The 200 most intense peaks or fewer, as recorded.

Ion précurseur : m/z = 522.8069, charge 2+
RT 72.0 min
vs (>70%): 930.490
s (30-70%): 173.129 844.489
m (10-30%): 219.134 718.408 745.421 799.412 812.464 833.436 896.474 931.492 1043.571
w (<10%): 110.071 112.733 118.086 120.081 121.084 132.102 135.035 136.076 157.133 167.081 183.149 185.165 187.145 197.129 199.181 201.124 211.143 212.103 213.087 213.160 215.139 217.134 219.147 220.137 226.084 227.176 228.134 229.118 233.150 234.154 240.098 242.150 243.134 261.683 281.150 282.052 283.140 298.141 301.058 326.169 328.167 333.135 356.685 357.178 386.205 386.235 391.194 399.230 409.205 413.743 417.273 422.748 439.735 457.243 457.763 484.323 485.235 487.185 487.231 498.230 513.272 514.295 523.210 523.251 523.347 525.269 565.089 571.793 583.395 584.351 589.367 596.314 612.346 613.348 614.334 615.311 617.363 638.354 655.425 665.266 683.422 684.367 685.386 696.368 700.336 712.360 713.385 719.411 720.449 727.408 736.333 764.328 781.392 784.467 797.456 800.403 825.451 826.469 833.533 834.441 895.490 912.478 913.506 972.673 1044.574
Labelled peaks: 132.102 = y1 | 173.129 = a2 | 201.124 = b2 | 215.139 = y2-H2O | 233.150 = y2 | 234.154 = y2 isotope | 413.743 = y7-H2O++ | 422.748 = y7++ | 514.295 = precursor-NH3++ | 584.351 = b5 | 617.363 = y5 | 655.425 = a6 | 683.422 = b6 | 727.408 = y6-H2O | 745.421 = y6 | 784.467 = a7 | 812.464 = b7 | 844.489 = y7 | 913.506 = b8
Putative peptide: SLVQRVETI
Estimated probability: 99%
Matched intensity: 28% | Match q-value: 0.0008 | Source protein: Protein ECT2 (ECT2, Q9H8V3) | Neutral mass: 1043.599 Da
Another precursor seems to contribute: LPDERTISL, charge 2, m/z 522.29; its peaks: 211.143 = b2 | 219.134 = y2 | 326.169 = b3 | 589.367 = y5 | 712.360 = b6 | 718.408 = y6 | 825.451 = b7 | 833.436 = y7 | 912.478 = b8 | 930.490 = y8

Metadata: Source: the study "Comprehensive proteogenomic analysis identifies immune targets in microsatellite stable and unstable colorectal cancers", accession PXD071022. The biological material was derived from Homo sapiens. There was no protease digestion in this experiment. What were the spectra measured on? Orbitrap Ascend.